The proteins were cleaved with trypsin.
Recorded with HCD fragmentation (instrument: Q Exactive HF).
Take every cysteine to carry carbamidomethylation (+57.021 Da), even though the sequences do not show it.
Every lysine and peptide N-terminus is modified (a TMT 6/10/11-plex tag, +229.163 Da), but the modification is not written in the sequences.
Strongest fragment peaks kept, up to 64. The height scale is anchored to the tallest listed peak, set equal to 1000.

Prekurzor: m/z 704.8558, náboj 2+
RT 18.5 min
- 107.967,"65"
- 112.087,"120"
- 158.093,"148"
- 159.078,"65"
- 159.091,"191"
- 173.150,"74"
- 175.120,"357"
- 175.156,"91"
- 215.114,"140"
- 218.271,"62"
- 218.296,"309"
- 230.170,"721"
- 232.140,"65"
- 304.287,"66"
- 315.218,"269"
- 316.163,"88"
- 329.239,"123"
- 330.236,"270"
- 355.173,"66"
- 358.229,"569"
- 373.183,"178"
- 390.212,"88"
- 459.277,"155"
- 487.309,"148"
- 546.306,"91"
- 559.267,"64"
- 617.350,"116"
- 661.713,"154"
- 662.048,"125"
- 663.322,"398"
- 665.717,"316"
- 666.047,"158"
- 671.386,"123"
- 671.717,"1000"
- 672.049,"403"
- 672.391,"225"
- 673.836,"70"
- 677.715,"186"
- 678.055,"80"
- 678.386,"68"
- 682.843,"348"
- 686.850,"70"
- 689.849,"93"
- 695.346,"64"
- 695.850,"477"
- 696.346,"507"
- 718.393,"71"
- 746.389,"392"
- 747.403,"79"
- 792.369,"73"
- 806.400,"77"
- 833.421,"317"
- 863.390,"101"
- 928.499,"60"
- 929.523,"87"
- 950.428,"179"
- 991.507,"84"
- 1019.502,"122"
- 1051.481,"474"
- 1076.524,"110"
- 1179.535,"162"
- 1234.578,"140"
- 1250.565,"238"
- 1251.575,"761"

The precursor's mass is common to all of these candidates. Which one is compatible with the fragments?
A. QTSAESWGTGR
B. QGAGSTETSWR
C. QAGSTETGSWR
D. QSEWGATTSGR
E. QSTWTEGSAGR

Answer: A, QTSAESWGTGR. b and y ion matches: 16 for A, 4 for B, 4 for C, 5 for D and 10 for E.

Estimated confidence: 99%
Ion assignments: 230.170 tag ion | 358.229 b1 | 696.346 parent-17^2+ | 695.850 parent-18^2+ | 1051.481 y10 | 663.322 y6 | 746.389 b5 | 175.120 y1 | 833.421 b6 | 330.236 a1 | 159.091 imm W | 950.428 y9 | 373.183 y4-17 | 459.277 b2 | 158.093 y1-17 | 215.114 y2-17 | 1234.578 b10 | 1019.502 b7 | 112.087 imm R-17 | 617.350 b4 | 1076.524 b8 | 546.306 b3 | 316.163 y3-17 | 390.212 y4 | 991.507 a7 | 792.369 y7 | 718.393 a5 | 232.140 y2 | 159.078 internal SA | 559.267 y5-17